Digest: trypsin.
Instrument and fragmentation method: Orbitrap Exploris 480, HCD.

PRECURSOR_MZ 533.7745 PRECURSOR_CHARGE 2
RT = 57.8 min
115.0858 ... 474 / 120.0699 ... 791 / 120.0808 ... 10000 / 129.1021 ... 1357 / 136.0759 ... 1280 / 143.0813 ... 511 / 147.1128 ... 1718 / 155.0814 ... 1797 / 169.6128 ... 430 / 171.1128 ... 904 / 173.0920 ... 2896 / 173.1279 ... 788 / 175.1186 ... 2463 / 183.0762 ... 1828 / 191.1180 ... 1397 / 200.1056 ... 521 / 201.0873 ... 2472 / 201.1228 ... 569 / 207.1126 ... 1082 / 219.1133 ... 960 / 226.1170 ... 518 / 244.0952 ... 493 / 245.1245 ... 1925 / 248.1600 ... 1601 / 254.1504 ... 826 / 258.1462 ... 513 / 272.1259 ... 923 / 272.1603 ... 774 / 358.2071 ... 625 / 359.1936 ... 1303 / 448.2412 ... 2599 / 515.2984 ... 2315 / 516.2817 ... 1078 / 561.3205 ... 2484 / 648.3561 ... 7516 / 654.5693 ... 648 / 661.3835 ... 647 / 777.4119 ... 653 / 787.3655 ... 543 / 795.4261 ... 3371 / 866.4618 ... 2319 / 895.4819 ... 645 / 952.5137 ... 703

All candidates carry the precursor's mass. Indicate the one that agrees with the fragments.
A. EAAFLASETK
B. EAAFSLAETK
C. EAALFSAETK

B (EAAFSLAETK). Matched b and y ions by option: 7 for A, 9 for B and 7 for C.

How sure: 99%
Interpreted peaks:
y1 +K 147.11
y2 +T 248.16
y4 +AE 448.24
y5 +L 561.32
y6 +S 648.36
y7 +F 795.43
y8 +A 866.46
b2 +EA 201.09
b3 +A 272.13
y1-H2O 129.10
y3-H2O 359.19
y5-H2O²⁺ 272.16
y7-H2O 777.41
b2-H2O 183.08
a2 173.09
int AA-CO 115.09
int AA 143.08
int SL-CO 173.13
int AF-CO 191.12
int SL 201.12
int AF 219.11
imm(F) 120.08